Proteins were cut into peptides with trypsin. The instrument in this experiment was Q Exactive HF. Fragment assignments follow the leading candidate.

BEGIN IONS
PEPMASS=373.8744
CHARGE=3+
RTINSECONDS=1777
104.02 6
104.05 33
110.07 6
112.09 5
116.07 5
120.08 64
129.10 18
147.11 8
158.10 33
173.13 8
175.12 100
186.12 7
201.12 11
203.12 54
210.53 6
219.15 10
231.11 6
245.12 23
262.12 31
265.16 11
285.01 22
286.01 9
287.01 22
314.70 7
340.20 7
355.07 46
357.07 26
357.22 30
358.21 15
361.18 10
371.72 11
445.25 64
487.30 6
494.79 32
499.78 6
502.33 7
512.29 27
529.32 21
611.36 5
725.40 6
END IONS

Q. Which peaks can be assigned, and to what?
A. 175.12 y1 +R | 529.32 y4 +PTR | 265.16 y4++ | 314.70 y5++ +V | 371.72 y6++ +N | 445.25 y7++ +F | 494.79 y8++ +V | 231.11 b2 +MV | 512.29 y4-NH3 | 611.36 y5-NH3 | 725.40 y6-NH3 | 203.12 a2 | 262.12 internal FN | 361.18 internal VFN | 104.05 M immonium | 112.09 R-NH3 immonium | 120.08 F immonium

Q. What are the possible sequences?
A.
1. MVFNVPTRR (prob. 0.99)

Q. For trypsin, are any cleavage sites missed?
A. n = 1; after R8.